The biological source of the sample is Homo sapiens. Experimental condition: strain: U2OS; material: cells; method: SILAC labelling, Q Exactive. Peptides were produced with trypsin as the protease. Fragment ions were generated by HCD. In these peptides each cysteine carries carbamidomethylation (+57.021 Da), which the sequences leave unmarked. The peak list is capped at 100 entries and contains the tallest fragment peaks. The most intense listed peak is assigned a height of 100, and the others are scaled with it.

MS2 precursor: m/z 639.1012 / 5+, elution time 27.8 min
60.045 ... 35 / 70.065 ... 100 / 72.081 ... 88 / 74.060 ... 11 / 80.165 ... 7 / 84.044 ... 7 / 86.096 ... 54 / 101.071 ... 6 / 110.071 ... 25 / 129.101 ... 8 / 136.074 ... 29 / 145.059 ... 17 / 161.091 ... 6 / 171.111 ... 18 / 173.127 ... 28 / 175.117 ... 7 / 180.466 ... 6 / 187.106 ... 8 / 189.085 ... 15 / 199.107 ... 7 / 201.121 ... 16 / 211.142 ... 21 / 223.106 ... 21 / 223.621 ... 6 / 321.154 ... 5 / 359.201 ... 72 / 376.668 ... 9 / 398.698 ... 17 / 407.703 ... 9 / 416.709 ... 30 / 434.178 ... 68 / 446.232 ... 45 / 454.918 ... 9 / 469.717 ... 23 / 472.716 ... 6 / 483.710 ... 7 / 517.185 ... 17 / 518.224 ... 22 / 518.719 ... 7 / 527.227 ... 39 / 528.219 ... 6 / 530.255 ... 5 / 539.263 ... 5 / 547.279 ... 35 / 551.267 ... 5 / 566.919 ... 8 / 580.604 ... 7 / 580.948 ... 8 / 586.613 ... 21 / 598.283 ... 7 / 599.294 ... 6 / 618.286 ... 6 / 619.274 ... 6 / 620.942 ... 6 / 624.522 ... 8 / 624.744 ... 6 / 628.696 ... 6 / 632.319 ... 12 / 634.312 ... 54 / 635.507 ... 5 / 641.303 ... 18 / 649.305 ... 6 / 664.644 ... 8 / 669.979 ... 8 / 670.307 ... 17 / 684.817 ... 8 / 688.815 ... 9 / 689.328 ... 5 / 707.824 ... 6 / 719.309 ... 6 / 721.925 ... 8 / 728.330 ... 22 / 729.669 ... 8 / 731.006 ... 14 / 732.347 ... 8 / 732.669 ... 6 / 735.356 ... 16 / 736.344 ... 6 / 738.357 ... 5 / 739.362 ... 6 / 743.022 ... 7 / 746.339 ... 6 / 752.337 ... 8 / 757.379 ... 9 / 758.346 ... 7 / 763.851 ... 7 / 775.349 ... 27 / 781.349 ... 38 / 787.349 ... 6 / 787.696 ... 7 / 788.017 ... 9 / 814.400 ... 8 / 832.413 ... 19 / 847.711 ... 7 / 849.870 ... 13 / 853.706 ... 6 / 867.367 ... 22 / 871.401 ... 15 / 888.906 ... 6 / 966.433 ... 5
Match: SGSSHAPQDVSLSYPQHHVGNSSPTSTSPSR - very likely, 90%
Modified residues: none | Formula: C132H203N43O50 | Calculated mass: 3190.4664 Da | Explained intensity: 63% | Bond coverage: 13 of 30 | From protein: RNA-binding protein 7 (RBM7, Q9Y580)
Ion assignments: 60.045 = a(1)+; 70.065 = immonium P; 72.081 = immonium V; 74.060 = immonium T; 84.044 = immonium Q-NH3; 86.096 = immonium L/I; 101.071 = immonium Q; 110.071 = immonium H; 136.074 = immonium Y; 145.059 = b(2)+; 161.091 = int(TS-CO); 171.111 = int(PT-CO); 173.127 = int(SL-CO); 175.117 = y(1)+; 187.106 = int(VS); 189.085 = int(TS); 199.107 = int(PT); 201.121 = int(SL); 223.621 = y(4)++; 359.201 = y(3)+; 376.668 = b(8)++; 407.703 = y(8)-H2O++; 416.709 = y(8)++; 434.178 = b(9)++; 446.232 = y(4)+; 483.710 = b(10)++; 518.224 = b(11)-H2O++; 518.719 = b(11)-NH3++; 527.227 = b(6)+; 530.255 = y(5)-NH3+; 547.279 = y(5)+; 618.286 = b(13)-H2O++; 634.312 = y(6)+; 635.507 = p-H2O^5; 735.356 = y(7)+; 752.337 = b(8)+; 758.346 = b(22)+++; 787.349 = b(23)+++; 814.400 = y(8)-H2O+; 832.413 = y(8)+; 867.367 = b(9)+; 966.433 = b(10)+